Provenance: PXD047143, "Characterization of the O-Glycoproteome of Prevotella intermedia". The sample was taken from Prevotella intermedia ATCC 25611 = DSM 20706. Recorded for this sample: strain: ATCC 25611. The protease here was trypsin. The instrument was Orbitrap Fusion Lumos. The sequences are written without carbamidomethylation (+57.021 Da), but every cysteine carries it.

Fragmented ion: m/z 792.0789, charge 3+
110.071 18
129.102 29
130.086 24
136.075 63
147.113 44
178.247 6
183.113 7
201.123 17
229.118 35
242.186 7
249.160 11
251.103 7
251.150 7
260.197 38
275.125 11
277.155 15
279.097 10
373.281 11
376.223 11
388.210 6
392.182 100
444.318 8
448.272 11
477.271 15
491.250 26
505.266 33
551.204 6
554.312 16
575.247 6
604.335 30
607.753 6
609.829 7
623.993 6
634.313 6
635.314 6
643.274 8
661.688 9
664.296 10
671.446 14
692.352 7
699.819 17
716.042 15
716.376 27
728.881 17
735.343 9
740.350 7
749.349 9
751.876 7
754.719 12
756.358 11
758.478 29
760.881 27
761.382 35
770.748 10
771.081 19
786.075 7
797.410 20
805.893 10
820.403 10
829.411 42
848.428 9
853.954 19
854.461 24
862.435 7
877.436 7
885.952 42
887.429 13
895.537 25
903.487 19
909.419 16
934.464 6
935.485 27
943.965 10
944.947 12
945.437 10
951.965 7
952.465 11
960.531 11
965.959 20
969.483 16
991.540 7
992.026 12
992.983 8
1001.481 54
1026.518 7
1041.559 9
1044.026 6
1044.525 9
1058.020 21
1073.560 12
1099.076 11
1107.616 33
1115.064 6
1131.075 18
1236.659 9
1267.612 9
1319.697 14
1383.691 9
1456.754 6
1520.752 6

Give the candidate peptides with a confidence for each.
IDYLVIHHM(+15.99)EPDHSGGLALLK, secure

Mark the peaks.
{"147.113": "y1", "260.197": "y2", "373.281": "y3", "444.318": "y4", "671.446": "y7", "758.478": "y8", "895.537": "y9", "448.272": "y9(2+)", "1107.616": "y11", "554.312": "y11(2+)", "1236.659": "y12", "1383.691": "y13", "692.352": "y13(2+)", "1520.752": "y14", "760.881": "y14(2+)", "829.411": "y15(2+)", "885.952": "y16(2+)", "935.485": "y17(2+)", "992.026": "y18(2+)", "661.688": "y18(3+)", "1073.560": "y19(2+)", "716.042": "y19(3+)", "1131.075": "y20(2+)", "229.118": "b2", "392.182": "b3", "505.266": "b4", "604.335": "b5", "991.540": "b8", "1267.612": "b10", "634.313": "b10(2+)", "740.350": "b12(2+)", "909.419": "b16(2+)", "965.959": "b17(2+)", "1001.481": "b18(2+)", "1058.020": "b19(2+)", "129.102": "y1-H2O", "130.086": "y1-NH3", "242.186": "y2-H2O", "609.829": "y12-H2O(2+)", "1319.697": "y13-CH4SO", "1456.754": "y14-CH4SO", "728.881": "y14-CH4SO(2+)", "751.876": "y14-H2O(2+)", "797.410": "y15-CH4SO(2+)", "820.403": "y15-H2O(2+)", "853.954": "y16-CH4SO(2+)", "877.436": "y16-NH3(2+)", "903.487": "y17-CH4SO(2+)", "1041.559": "y19-CH4SO(2+)", "1099.076": "y20-CH4SO(2+)", "201.123": "a2", "477.271": "a4", "770.748": "precursor-CH4SO(3+)", "786.075": "precursor-H2O(3+)", "249.160": "int YL-CO", "251.103": "int DY-CO", "251.150": "int IH", "275.125": "int HH", "277.155": "int YL", "279.097": "int DY", "376.223": "int YLV", "388.210": "int IHH", "491.250": "int DYLV", "551.204": "int HHM(+15.99)E", "110.071": "imm(H)", "136.075": "imm(Y)", "716.376": "y19(3+)+i", "761.382": "y14(2+)+i", "771.081": "precursor-CH4SO(3+)+i", "854.461": "y16-CH4SO(2+)+i"}